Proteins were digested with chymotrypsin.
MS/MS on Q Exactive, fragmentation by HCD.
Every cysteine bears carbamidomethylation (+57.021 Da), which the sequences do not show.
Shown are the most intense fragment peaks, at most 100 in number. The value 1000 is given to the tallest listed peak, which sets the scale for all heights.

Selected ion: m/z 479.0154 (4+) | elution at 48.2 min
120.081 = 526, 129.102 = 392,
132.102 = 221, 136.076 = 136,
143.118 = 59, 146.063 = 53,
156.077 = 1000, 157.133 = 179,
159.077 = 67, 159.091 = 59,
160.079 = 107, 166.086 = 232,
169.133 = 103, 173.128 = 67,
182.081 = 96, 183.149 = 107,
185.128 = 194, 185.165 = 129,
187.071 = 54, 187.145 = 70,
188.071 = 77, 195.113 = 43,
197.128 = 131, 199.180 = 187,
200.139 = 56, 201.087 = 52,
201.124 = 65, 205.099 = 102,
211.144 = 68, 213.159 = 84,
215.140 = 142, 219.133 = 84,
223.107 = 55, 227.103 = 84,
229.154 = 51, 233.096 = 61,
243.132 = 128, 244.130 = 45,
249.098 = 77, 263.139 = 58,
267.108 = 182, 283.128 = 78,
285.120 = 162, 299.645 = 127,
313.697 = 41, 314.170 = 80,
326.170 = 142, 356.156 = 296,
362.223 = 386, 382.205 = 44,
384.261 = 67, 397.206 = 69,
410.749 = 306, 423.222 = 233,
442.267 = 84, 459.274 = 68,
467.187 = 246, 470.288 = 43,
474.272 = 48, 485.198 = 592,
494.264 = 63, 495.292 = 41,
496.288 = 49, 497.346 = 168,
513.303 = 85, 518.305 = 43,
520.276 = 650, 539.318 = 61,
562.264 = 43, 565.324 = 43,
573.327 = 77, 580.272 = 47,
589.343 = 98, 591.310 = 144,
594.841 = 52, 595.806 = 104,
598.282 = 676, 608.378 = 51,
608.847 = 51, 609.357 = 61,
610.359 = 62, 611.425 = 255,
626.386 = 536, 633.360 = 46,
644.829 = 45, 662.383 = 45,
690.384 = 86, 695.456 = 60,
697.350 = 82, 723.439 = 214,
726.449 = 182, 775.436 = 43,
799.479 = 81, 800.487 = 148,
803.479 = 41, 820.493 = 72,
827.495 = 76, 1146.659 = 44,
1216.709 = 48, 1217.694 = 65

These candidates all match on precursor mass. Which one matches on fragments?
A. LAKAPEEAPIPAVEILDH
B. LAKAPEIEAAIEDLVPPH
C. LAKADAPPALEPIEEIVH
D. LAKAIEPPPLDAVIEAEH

D, namely LAKAIEPPPLDAVIEAEH. Looking at matched b and y ions, we get 5 for A, 7 for B, 3 for C and 20 for D.

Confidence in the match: 0.99
Fragment ions: 156.08 y1; 157.13 a2; 159.08 internal-DA-CO; 183.15 internal-PL-CO; 185.13 b2; 185.17 internal-VI-CO; 187.07 internal-DA; 195.11 internal-PP; 200.14 internal-AK; 201.09 internal-EA; 211.14 internal-PL; 213.16 internal-VI; 215.14 internal-IE-CO; 227.10 internal-EP; 243.13 internal-IE; 267.11 y2-H2O; 285.12 y2; 299.65 y5++; 313.70 b6++; 314.17 internal-AIE; 326.17 internal-PLD; 356.16 y3; 362.22 b7++; 384.26 b4; 397.21 internal-PLDA; 410.75 b8++; 423.22 internal-PPLD; 442.27 internal-KAIE; 459.27 b9++; 467.19 y4-H2O; 485.20 y4; 497.35 b5; 520.28 internal-PPPLD; 573.33 b11++; 580.27 y5-H2O; 591.31 internal-PPPLDA; 595.81 y11++; 598.28 y5; 608.38 b6-H2O; 608.85 b12++; 609.36 b6-NH3; 626.39 b6; 697.35 y6; 723.44 b7; 820.49 b8